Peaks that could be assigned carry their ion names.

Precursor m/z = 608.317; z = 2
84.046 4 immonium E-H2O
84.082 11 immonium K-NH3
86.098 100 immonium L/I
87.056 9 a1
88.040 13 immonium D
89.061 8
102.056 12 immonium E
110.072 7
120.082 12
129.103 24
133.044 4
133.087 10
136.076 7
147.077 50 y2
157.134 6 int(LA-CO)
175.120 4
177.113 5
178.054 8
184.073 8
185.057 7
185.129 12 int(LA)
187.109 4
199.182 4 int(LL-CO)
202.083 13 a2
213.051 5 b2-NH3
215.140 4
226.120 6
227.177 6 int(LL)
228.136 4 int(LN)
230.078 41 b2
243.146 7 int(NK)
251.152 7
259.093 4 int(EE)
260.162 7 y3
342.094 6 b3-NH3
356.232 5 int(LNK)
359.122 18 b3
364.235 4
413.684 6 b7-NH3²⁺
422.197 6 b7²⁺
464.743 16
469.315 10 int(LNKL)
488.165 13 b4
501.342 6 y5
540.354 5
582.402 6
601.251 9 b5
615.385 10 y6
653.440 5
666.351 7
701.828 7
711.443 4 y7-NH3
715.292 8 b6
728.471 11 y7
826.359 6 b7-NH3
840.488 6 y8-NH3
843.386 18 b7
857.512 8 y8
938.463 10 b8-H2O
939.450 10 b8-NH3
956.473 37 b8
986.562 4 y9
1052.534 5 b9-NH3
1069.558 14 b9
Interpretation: NDEELNKLLAG
Reliability: firm
Runners-up: none found
Modifications: none | Calculated mass: 1214.6143 Da | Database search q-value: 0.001 | Specificity: one end was not made by the enzyme | Order not shown by the fragments: N1-D2, A10-G11

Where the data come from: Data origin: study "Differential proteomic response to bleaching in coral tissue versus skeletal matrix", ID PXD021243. The study compares how the proteome of coral tissue and skeletal matrix of Montipora capitata responds to thermal bleaching. Colonies were split into clonal halves kept at ambient (about 25 °C) or raised (about 30 °C) temperature. The runs deposited here are skeletal matrix samples from non-bleached corals. The sample: organism: Montipora capitata; material: skeletal matrix; treatment: non-bleached. The digesting enzyme was trypsin. MS/MS on Q Exactive, fragmentation by HCD.